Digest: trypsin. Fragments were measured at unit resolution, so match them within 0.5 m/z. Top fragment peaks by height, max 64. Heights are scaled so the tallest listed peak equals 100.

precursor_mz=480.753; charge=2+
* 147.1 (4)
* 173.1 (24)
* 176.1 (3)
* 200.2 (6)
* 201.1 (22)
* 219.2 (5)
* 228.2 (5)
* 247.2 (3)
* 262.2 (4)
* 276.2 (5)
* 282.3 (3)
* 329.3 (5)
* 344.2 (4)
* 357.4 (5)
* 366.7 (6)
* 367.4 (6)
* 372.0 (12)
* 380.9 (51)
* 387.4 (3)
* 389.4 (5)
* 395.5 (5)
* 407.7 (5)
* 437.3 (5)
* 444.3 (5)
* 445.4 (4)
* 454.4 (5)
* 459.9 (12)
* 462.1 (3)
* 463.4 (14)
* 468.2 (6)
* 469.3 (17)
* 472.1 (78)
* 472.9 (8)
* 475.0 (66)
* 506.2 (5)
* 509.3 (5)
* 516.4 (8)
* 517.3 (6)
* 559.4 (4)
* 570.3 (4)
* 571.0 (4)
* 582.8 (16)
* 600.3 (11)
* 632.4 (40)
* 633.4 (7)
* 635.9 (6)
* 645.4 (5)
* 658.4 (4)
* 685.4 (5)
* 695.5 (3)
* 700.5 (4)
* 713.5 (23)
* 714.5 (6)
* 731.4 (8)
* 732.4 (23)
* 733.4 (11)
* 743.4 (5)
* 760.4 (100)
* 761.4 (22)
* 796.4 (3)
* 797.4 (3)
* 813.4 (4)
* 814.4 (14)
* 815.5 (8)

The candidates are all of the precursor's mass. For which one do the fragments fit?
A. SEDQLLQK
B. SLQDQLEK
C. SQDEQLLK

Option B, SLQDQLEK. How many b and y ions match? 4 for A, 13 for B and 4 for C.

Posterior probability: 99%
Matched peaks:
| m/z | ion |
|---|---|
| 147.1 | y1 |
| 173.1 | a2 |
| 201.1 | b2 |
| 276.2 | y2 |
| 329.3 | b3 |
| 380.9 | y6^2 |
| 389.4 | y3 |
| 444.3 | b4 |
| 472.1 | prec-H2O^2 |
| 632.4 | y5 |
| 633.4 | y5 M+1 |
| 685.4 | b6 |
| 743.4 | y6-NH3 |
| 760.4 | y6 |
| 761.4 | y6 M+1 |
| 796.4 | b7-H2O |
| 797.4 | b7-NH3 |
| 814.4 | b7 |
| 815.5 | b7 M+1 |